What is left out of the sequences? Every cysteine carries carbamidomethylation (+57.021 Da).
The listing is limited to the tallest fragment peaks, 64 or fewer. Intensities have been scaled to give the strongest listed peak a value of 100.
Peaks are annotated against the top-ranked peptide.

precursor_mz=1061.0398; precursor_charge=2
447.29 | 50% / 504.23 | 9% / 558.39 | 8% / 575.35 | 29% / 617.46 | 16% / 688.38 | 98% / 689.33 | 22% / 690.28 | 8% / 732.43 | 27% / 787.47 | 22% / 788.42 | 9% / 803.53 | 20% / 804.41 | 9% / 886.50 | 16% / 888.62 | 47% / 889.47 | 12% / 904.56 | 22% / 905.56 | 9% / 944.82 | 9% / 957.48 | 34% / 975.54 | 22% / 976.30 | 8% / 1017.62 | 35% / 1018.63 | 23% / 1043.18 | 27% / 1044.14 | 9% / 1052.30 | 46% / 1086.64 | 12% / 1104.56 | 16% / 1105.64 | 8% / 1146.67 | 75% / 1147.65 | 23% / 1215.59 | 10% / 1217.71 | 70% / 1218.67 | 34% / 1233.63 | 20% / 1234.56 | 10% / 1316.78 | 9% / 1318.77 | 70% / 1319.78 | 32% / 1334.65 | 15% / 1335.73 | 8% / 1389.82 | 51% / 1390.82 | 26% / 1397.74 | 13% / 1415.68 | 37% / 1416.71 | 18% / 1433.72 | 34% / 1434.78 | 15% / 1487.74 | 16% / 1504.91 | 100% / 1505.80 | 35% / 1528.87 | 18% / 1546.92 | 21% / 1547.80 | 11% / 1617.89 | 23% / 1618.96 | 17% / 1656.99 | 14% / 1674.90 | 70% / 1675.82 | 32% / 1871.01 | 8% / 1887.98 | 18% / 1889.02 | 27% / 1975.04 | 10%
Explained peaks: y4 (447.29); y5 (575.35); y6 (688.38); y7 (787.47); y8 (888.62); y9 (1017.62); y10 (1146.67); y11 (1217.71); y12 (1318.77); y13 (1389.82); y14 (1504.91); y15 (1617.89); b5 (504.23); b6 (617.46); b7 (732.43); b8 (803.53); b9 (904.56); b10 (975.54); b11 (1104.56); b12 (1233.63); b13 (1334.65); b14 (1433.72); b15 (1546.92); b16 (1674.90); b18 (1887.98); b19 (1975.04); y5-NH3 (558.39); y14-NH3 (1487.74); b9-H2O (886.50); b10-H2O (957.48); b11-H2O (1086.64); b12-H2O (1215.59); b14-H2O (1415.68); b15-H2O (1528.87); b18-NH3 (1871.01); precursor-H2O 2+ (1052.30); y6 M+1 (689.33); y7 M+1 (788.42); b8 M+1 (804.41); y8 M+1 (889.47); b9 M+1 (905.56); y9 M+1 (1018.63); b11 M+1 (1105.64); y10 M+1 (1147.65); y11 M+1 (1218.67); b12 M+1 (1234.56); y12 M+1 (1319.78); b13 M+1 (1335.73); y13 M+1 (1390.82); b14-H2O M+1 (1416.71); b14 M+1 (1434.78); y14 M+1 (1505.80); b15 M+1 (1547.80); y15 M+1 (1618.96); b16 M+1 (1675.82)
Top hit: ALGDFIDATAEETVLQNVSK
Estimated confidence: 99%
Competing matches: nothing close
Molecular formula: C92H149N23O34
Theoretical neutral mass: 2120.0637 Da
Explained intensity: 93%

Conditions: The sample was prepared from Eubacterium limosum. Recorded for this sample: strain: ATCC 8486; genome: CP019962.1; material: cells; treatment: gamma-butyrobetaine as growth substrate; dose: 50 mM; medium: defined anaerobic low salt medium. Cleaved with trypsin. Instrument = Orbitrap Fusion. Fragments were measured at unit resolution, so match them within 0.5 m/z.